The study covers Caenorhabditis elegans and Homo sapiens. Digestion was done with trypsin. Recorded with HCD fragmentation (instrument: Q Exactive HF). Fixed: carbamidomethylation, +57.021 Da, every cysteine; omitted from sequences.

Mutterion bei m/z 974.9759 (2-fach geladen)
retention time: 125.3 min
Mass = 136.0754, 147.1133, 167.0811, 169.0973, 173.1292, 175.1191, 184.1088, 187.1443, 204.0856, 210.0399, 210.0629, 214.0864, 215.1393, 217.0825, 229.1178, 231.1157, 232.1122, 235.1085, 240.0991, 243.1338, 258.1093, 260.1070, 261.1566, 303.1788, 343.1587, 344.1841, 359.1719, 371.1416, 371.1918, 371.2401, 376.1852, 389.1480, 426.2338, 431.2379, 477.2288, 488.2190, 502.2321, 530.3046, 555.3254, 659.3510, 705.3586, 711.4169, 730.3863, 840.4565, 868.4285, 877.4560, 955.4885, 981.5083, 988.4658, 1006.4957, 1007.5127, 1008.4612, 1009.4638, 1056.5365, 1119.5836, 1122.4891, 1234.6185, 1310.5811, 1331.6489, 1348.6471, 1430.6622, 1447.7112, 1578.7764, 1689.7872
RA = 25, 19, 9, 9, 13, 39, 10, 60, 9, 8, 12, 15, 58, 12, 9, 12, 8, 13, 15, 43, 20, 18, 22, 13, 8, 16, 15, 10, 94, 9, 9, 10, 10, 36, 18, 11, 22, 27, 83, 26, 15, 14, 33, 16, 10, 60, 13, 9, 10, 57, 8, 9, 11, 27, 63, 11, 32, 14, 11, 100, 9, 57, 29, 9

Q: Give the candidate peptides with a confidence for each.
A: IEQMVNDLEFAEVQQR
Reliability: 99%

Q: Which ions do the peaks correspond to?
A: y1+ +R 175.1191, y2+ +Q 303.1788, y3+ +Q 431.2379, y4+ +V 530.3046, y5+ +E 659.3510, y6+ +A 730.3863, y7+ +F 877.4560, y8+ +E 1006.4957, y9+ +L 1119.5836, y10+ +D 1234.6185, y11+ +N 1348.6471, y12+ +V 1447.7112, y13+ +M 1578.7764, b2+ +IE 243.1338, b3+ +Q 371.1918, b4+ +M 502.2321, y14-NH3+ 1689.7872, a2+ 215.1393, int(DL) 229.1178, int(MV) 231.1157, int(QM-CO) 232.1122, int(EQ-H2O) 240.0991, int(EQ) 258.1093, int(QM) 260.1070, int(EQM-H2O) 371.1416, int(EQM) 389.1480, int(EQMV) 488.2190
Probable co-eluting peptide: TLEFM(+15.99)WNTSDDITDNK, 2+, precursor 973.43. Ions: y1+ 147.1133, y2+ 261.1566, b3+ 344.1841, y3+ 376.1852, y4+ 477.2288, y10+ 1122.4891